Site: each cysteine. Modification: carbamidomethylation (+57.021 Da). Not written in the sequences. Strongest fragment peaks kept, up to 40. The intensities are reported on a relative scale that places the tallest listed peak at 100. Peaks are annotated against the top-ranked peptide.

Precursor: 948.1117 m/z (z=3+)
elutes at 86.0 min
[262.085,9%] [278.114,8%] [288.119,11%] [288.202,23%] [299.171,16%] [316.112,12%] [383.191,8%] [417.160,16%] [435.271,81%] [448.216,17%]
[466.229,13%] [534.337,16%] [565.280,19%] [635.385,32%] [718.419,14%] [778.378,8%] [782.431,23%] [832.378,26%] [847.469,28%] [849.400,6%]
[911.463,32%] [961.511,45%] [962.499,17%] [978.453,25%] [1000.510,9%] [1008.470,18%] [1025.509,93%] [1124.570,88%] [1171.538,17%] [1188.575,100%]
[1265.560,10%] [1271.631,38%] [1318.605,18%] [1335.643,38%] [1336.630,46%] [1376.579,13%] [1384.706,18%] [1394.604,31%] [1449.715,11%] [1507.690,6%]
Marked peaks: 288.202 is y2+, 435.271 is y3+, 534.337 is y4+, 635.385 is y5+, 782.431 is y6+, 911.463 is y7+, 1025.509 is y8+, 1188.575 is y9+, 1335.643 is y10+, 1171.538 is y19++, 299.171 is b3+, 778.378 is b7+, 849.400 is b8+, 978.453 is b9+, 1265.560 is b12+, 1394.604 is b13+, 1507.690 is b14+, 718.419 is y6-CH4SO+, 847.469 is y7-CH4SO+, 961.511 is y8-CH4SO+, 1008.470 is y8-NH3+, 1124.570 is y9-CH4SO+, 1318.605 is y10-NH3+, 383.191 is b4-NH3+, 832.378 is b8-NH3+, 1376.579 is b13-H2O+, 278.114 is internal YN, 288.119 is internal ETG, 316.112 is internal GEE, 417.160 is internal ETGE
Rank 1: QGITTYNAETGEELFYNEM[+15.9949]TVFLR
How sure: 99%
Other possibilities: none in contention
Modified residues: oxidation on M19 | Molecular formula: C126H188N30O43S | Monoisotopic mass: 2841.3167 Da | Precursor error: -1.2 ppm | Explained intensity: 81% | Bond coverage: 16 of 23 | Organism: Sordaria macrospora | Residues whose order the peaks leave open: Q1-I3, Y6-N7, T10-E12, L23-R24

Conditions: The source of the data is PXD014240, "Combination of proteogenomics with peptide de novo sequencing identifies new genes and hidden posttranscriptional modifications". Origin (species): Sordaria macrospora. Experimental condition: strain: R19027 (wild type); genotype: wild type; genome: PRJNA391581; material: mycelium; time: 7 days; medium: BMM liquid medium; method: trypsin digestion, pH 8. The proteins underwent trypsin digestion.